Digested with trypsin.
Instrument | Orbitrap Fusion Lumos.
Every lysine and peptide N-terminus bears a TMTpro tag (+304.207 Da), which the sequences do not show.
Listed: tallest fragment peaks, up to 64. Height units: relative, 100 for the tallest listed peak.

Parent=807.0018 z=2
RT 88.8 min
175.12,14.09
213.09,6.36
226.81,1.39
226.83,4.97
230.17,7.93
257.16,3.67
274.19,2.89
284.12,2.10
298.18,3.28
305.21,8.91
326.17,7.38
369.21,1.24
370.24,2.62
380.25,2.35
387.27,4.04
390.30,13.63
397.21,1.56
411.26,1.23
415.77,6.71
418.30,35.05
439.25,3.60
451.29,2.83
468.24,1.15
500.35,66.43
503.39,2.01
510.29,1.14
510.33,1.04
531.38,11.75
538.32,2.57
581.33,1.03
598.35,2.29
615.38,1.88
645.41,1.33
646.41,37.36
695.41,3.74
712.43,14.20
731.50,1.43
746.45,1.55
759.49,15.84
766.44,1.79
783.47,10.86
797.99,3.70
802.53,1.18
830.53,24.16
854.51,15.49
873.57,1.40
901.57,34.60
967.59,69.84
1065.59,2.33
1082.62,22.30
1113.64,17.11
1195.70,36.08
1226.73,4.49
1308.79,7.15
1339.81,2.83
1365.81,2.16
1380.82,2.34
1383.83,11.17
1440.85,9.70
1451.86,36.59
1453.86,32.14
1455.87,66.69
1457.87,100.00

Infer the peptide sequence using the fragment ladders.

For the precursor at m/z 807.0018 in charge state 2+, the neutral mass is 1611.989 Da.

Series: y; read from: C-terminus; start: water plus a proton (19.018):
y1 175.12: +156.10 = R
y2 274.19: +99.07 = V
y3 387.27: +113.08 = L/I
y4 500.35: +113.08 = L/I
y5 615.38: +115.03 = D
y6 712.43: +97.05 = P
y7 783.47: +71.04 = A
y8 854.51: +71.04 = A
y9 967.59: +113.08 = L/I
y10 1082.62: +115.03 = D
y11 1195.70: +113.08 = L/I
End of the y ladder to MH+: 417.30 = L/I with the terminal +304.21

Here is the b series, read from the N-terminus and starting from a proton (1.007):
b1 418.30: +417.29 = L/I with the terminal +304.21
b2 531.38: +113.08 = L/I
b3 646.41: +115.03 = D
b4 759.49: +113.08 = L/I
b5 830.53: +71.04 = A
b6 901.57: +71.04 = A
b8 1113.64: +212.07 = a gap that may be D + P (this step gives no order)
b9 1226.73: +113.09 = L/I
b10 1339.81: +113.08 = L/I
Last b -> MH+ - H2O (whole peptide): 255.18 = a gap that may be R + V (this step gives no order)

The peptide matched here is LLDLAAPDIIVR; its mass is calculated as 1611.988 Da. The mass differences alone cannot distinguish L from I.

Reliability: almost certain
Interpreted peaks: 175.12 (y1), 213.09 (int. PD), 257.16 (y2-NH3), 274.19 (y2), 284.12 (int. APD), 305.21 (whole tag), 326.17 (int. PDI), 370.24 (y3-NH3), 387.27 (y3), 390.30 (a1), 397.21 (int. APDI), 418.30 (b1), 439.25 (int. PDII), 500.35 (y4), 503.39 (a2), 531.38 (b2), 538.32 (int. PDIIV), 598.35 (y11^2), 615.38 (y5), 646.41 (b3), 695.41 (y6-NH3), 712.43 (y6), 731.50 (a4), 759.49 (b4), 766.44 (y7-NH3), 783.47 (y7), 797.99 (parent-H2O^2), 802.53 (a5), 830.53 (b5), 854.51 (y8), 873.57 (a6), 901.57 (b6), 967.59 (y9), 1065.59 (y10-NH3), 1082.62 (y10), 1113.64 (b8), 1195.70 (y11), 1226.73 (b9), 1339.81 (b10)